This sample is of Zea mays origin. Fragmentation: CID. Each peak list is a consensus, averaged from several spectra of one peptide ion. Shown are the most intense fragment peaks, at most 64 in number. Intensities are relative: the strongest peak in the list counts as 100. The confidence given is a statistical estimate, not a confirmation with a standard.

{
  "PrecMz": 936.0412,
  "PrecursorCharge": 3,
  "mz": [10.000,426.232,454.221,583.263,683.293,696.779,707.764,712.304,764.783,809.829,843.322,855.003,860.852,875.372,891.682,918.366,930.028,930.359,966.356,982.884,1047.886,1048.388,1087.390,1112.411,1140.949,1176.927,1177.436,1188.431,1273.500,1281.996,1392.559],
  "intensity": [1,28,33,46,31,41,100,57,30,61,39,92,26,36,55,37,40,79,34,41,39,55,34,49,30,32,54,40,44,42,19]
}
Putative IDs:
  GADPLEEYC[Carbamidomethyl]KDNPETDEC[Carbamidomethyl]RTYED | 99%
Modifications: carbamidomethylation on C9 and carbamidomethylation on C18; Formula: C114H168N30O49S2; Theoretical neutral mass: 2805.1018 Da; Order taken from the database: G1-D3, P4-L5, C9-D11, P13-E14, D16-E17, R19-D23
Matched peaks:
- y5, 683.293
- y6, 843.322
- y8, 1087.390
- y9, 1188.431
- y11++, 707.764
- y12++, 764.783
- y15++, 966.356
- y16++, 1047.886
- y17++, 1112.411
- y18++, 1176.927
- y20++, 1281.996
- y20+++, 855.003
- b5, 454.221
- b6, 583.263
- b7, 712.304
- b8, 875.372
- b12, 1392.559
- b12++, 696.779
- b14++, 809.829
- y20-NH3++, 1273.500
- a5, 426.232
- precursor-H2O+++, 930.028
- precursor-NH3+++, 930.359
- y16++ iso1, 1048.388
- y18++ iso1, 1177.436